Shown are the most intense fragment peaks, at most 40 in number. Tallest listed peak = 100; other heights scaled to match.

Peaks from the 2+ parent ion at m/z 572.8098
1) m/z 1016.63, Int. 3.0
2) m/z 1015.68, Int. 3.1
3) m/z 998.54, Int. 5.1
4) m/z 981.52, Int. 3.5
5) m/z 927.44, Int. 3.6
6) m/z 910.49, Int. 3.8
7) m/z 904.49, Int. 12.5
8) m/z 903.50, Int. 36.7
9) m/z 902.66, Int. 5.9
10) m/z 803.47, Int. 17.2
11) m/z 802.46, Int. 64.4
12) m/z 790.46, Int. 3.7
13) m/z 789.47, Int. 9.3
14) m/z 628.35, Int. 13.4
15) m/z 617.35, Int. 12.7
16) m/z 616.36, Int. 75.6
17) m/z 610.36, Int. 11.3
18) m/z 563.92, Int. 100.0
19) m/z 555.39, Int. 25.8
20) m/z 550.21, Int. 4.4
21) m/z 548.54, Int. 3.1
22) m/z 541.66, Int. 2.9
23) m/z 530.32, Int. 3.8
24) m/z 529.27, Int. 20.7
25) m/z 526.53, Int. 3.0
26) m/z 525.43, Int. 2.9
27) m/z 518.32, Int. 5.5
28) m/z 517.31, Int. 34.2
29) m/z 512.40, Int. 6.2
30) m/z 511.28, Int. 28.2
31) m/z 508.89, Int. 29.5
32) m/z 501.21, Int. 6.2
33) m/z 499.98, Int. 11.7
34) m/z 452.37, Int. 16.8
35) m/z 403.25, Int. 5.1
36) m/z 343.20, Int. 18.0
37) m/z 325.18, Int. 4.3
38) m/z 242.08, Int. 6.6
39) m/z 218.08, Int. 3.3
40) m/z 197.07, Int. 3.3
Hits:
* GALTWVNNAAK (prob. 0.99)
Molecular formula: C51H81N15O15; Error: +1.2 ppm; Backbone bonds with an ion: 7 of 10; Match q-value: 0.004; Protein: Isoform Beta-1 of DNA topoisomerase 2-beta (TOP2B, Q02880-2); Location: 18-28; Species: Homo sapiens; Observed mass: 1143.605 Da; Cleavage: one end was not made by the enzyme
Peak labels:
1) m/z 1016.63, Int. 3.0 = unknown
2) m/z 1015.68, Int. 3.1 = unknown
3) m/z 998.54, Int. 5.1 = unknown
4) m/z 981.52, Int. 3.5 = b10-NH3
5) m/z 927.44, Int. 3.6 = b9
6) m/z 910.49, Int. 3.8 = b9-NH3
7) m/z 904.49, Int. 12.5 = y8 M+1
8) m/z 903.50, Int. 36.7 = y8
9) m/z 902.66, Int. 5.9 = unknown
10) m/z 803.47, Int. 17.2 = y7 M+1
11) m/z 802.46, Int. 64.4 = y7
12) m/z 790.46, Int. 3.7 = unknown
13) m/z 789.47, Int. 9.3 = unknown
14) m/z 628.35, Int. 13.4 = b6
15) m/z 617.35, Int. 12.7 = y6 M+1
16) m/z 616.36, Int. 75.6 = y6
17) m/z 610.36, Int. 11.3 = b6-H2O
18) m/z 563.92, Int. 100.0 = p-H2O(2+)
19) m/z 555.39, Int. 25.8 = unknown
20) m/z 550.21, Int. 4.4 = unknown
21) m/z 548.54, Int. 3.1 = unknown
22) m/z 541.66, Int. 2.9 = unknown
23) m/z 530.32, Int. 3.8 = b5 M+1
24) m/z 529.27, Int. 20.7 = b5
25) m/z 526.53, Int. 3.0 = unknown
26) m/z 525.43, Int. 2.9 = unknown
27) m/z 518.32, Int. 5.5 = y5 M+1
28) m/z 517.31, Int. 34.2 = y5
29) m/z 512.40, Int. 6.2 = b5-H2O M+1
30) m/z 511.28, Int. 28.2 = b5-H2O
31) m/z 508.89, Int. 29.5 = y9(2+)
32) m/z 501.21, Int. 6.2 = unknown
33) m/z 499.98, Int. 11.7 = y9-H2O(2+)
34) m/z 452.37, Int. 16.8 = y8(2+)
35) m/z 403.25, Int. 5.1 = y4
36) m/z 343.20, Int. 18.0 = b4
37) m/z 325.18, Int. 4.3 = b4-H2O
38) m/z 242.08, Int. 6.6 = b3
39) m/z 218.08, Int. 3.3 = y2
40) m/z 197.07, Int. 3.3 = unknown

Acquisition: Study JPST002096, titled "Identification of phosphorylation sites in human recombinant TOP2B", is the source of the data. This sample is of Homo sapiens origin. The sample: strain: HEK293 (protein source); material: recombinant deubiquitinated TOP2B protein, gel band; treatment: none (ERK storage buffer); method: nano C18 LC-MS/MS, LTQ-Orbitrap Velos Pro, CID top-10. The peptides come from proteins digested with trypsin. The spectra were recorded with CID fragmentation. Fragments were measured at unit resolution, so match them within 0.5 m/z.